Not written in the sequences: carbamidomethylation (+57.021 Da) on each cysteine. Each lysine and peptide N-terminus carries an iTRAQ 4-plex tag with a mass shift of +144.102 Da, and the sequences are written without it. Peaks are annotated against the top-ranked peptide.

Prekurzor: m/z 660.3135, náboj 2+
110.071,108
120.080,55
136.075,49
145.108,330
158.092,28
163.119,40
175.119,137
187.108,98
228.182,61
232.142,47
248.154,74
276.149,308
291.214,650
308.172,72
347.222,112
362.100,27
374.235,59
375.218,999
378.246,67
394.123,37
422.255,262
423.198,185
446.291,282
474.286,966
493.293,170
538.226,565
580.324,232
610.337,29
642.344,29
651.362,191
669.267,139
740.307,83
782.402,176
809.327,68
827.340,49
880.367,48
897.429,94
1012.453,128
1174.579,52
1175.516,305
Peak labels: 291.214: y1 +K, 422.255: y2 +M, 493.293: y3 +A, 580.324: y4 +S, 651.362: y5 +A, 782.402: y6 +M, 897.429: y7 +D, 1012.453: y8 +D, 308.172: b1 +Y, 423.198: b2 +D, 538.226: b3 +D, 669.267: b4 +M, 740.307: b5 +A, 827.340: b6 +S, 809.327: b6-H2O, 880.367: b7-H2O, 362.100: DDM internal, 136.075: imm Y, 145.108: whole tag
Sequence: YDDMASAMK
Assignment confidence: confident
Alternative assignments: -
Modifications: only the fixed ones; Elemental formula: C50[13C]6H90N12[15N]2O18S2; Calculated monoisotopic mass: 1318.6141 Da; Bond coverage: 8 of 8; Protein's organism: Mus musculus; Order taken from the database: none

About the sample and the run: Sample species: Mus musculus. The sample: material: sperm; itraq mix: Cmtm4 knockout and wild type. Proteins were proteolysed with trypsin. Instrument | Q Exactive.